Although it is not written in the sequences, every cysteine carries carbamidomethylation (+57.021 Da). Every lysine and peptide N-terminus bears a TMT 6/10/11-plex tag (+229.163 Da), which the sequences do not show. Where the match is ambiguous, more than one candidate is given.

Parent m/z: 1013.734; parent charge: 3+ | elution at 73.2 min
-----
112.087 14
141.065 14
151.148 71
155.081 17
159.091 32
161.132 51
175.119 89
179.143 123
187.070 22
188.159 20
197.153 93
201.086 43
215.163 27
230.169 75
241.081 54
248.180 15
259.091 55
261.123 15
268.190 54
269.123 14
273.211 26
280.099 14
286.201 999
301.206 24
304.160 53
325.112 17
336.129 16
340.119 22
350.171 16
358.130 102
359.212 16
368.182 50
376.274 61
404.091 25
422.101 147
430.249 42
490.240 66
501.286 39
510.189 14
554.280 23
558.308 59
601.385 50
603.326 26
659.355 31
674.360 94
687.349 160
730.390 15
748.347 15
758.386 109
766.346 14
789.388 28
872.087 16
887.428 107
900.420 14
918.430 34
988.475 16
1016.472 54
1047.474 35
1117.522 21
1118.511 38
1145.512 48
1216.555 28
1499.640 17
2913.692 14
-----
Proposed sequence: AEAGEAEEEAGAGS(ph)GS(ph)EAEEDALWER (99%)
PTMs: phosphorylation on S14 and phosphorylation on S16; Molecular formula: C115[13C]4H182N31[15N]O57P2; Calculated mass: 3038.1906 Da; Intensity explained: 37%; Bonds covered: 19 of 25; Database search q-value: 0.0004; From protein: Caspase recruitment domain-containing protein 10 (CARD10, Q9BWT7); Protein's organism: Homo sapiens
Assignments:
- 112.087: imm R-NH3
- 159.091: imm W
- 175.119: y1
- 230.169: whole tag
- 273.211: a1
- 301.206: b1
- 304.160: y2
- 430.249: b2
- 490.240: y3
- 501.286: b3
- 558.308: b4
- 603.326: y4
- 659.355: a5
- 674.360: y5
- 687.349: b5
- 730.390: a6
- 758.386: b6
- 789.388: y6
- 887.428: b7
- 900.420: y7-H2O
- 918.430: y7
- 988.475: a8
- 1016.472: b8
- 1047.474: y8
- 1117.522: a9
- 1118.511: y9
- 1145.512: b9
- 1216.555: b10

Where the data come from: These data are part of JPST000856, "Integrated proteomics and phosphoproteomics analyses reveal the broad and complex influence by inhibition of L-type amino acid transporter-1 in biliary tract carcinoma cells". organism=Homo sapiens. Experimental condition: strain: KKU-100; material: biliary tract cancer cells; extract: IMAC phosphopeptide enrichment. The sample was digested using trypsin. MS/MS acquired on Q Exactive.